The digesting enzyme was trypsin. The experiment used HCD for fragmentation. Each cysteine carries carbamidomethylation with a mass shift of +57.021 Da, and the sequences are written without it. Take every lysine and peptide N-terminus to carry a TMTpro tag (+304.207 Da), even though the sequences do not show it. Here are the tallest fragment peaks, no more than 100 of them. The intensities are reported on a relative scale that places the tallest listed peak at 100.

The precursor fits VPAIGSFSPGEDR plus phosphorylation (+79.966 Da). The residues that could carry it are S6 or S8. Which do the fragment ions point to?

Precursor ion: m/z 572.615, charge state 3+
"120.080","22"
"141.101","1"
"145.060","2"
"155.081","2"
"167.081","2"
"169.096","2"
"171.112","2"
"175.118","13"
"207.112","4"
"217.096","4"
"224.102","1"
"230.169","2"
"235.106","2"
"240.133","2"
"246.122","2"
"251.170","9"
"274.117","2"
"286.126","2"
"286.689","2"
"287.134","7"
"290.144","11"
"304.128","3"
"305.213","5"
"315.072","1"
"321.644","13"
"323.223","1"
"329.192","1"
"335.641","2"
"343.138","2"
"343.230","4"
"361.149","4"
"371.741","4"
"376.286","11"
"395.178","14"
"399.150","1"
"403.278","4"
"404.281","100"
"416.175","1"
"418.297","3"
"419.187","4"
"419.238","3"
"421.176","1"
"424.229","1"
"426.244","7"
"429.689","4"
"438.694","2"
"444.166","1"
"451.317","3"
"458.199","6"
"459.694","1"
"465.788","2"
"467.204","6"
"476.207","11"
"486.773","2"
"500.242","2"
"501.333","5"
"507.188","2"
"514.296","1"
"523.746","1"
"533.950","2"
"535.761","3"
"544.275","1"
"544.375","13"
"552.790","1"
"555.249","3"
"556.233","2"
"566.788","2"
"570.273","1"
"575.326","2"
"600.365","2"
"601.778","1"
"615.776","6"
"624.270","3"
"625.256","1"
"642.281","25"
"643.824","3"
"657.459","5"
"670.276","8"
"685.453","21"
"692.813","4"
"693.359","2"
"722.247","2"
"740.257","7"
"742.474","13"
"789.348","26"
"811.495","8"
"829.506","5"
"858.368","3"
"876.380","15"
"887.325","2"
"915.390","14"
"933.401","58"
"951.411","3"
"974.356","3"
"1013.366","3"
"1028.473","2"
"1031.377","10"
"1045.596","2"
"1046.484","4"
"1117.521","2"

Site assignment: S8 (VPAIGSFS(ph)PGEDR). Ion evidence (y6 at 740.257, b6 at 829.506 and y7 at 887.325) fits S8, not S6.

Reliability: 0.99
What each peak is: 175.118 (y1); 290.144 (y2); 419.187 (y3); 476.207 (y4); 287.134 (y5 2+); 740.257 (y6); 887.325 (y7); 444.166 (y7 2+); 974.356 (y8); 1031.377 (y9); 404.281 (b1); 501.333 (b2); 685.453 (b4); 742.474 (b5); 829.506 (b6); 458.199 (y4-H2O); 555.249 (y5-H2O); 556.233 (y5-NH3); 642.281 (y6-H3PO4); 722.247 (y6-H2O); 321.644 (y6-H3PO4 2+); 789.348 (y7-H3PO4); 395.178 (y7-H3PO4 2+); 876.380 (y8-H3PO4); 438.694 (y8-H3PO4 2+); 933.401 (y9-H3PO4); 1013.366 (y9-H2O); 467.204 (y9-H3PO4 2+); 507.188 (y9-H2O 2+); 1046.484 (y10-H3PO4); 523.746 (y10-H3PO4 2+); 1117.521 (y11-H3PO4); 811.495 (b6-H2O); 1045.596 (b8-H3PO4); 376.286 (a1); 544.375 (a3); 657.459 (a4); 141.101 (internal PA-CO); 145.060 (internal GS); 155.081 (internal PG); 169.096 (internal PA); 171.112 (internal IG); 207.112 (internal SF-CO); 217.096 (internal SF-H2O); 235.106 (internal SF); 315.072 (internal FS(ph)); 399.150 (internal PGED); 120.080 (Imm-F); 305.213 (intact tag)